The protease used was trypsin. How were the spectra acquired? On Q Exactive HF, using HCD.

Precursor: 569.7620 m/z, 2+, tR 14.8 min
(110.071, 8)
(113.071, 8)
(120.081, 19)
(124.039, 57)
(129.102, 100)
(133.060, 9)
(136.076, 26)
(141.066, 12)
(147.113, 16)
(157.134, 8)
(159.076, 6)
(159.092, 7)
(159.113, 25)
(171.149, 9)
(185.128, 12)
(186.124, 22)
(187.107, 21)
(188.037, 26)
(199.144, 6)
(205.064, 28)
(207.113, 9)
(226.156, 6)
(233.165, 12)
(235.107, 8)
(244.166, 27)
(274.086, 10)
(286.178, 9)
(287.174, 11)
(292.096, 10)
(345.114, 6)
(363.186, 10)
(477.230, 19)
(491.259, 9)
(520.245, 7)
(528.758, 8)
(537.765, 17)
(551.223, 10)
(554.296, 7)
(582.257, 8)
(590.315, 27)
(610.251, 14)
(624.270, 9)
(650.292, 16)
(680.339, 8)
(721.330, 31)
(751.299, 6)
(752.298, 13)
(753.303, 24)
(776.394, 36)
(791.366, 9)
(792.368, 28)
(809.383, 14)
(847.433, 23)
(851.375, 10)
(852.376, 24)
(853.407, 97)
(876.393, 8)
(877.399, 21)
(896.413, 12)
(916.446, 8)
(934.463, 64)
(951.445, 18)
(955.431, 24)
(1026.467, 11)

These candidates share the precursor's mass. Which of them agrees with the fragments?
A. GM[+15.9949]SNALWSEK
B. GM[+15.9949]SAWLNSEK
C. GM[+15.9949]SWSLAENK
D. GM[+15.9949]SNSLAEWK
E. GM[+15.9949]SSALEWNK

(B)

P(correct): 0.99
Assigned peaks:
- y1-H2O, 129.10
- b2-CH4SO, 141.07
- y1, 147.11
- Imm-W, 159.09
- b2, 205.06
- b3-H2O, 274.09
- b3, 292.10
- y3, 363.19
- y4, 477.23
- precursor-CH4SO 2+, 537.77
- y5, 590.32
- y6, 776.39
- y7, 847.43
- y8-H2O, 916.45
- y8, 934.46
Likely also present: IAYAAVDC[+57.0215]TR, 2+, precursor 570.28. Ions: b2 185.13, y4 551.22, y5 650.29, y6 721.33, y7 792.37, y8 955.43, y9 1026.47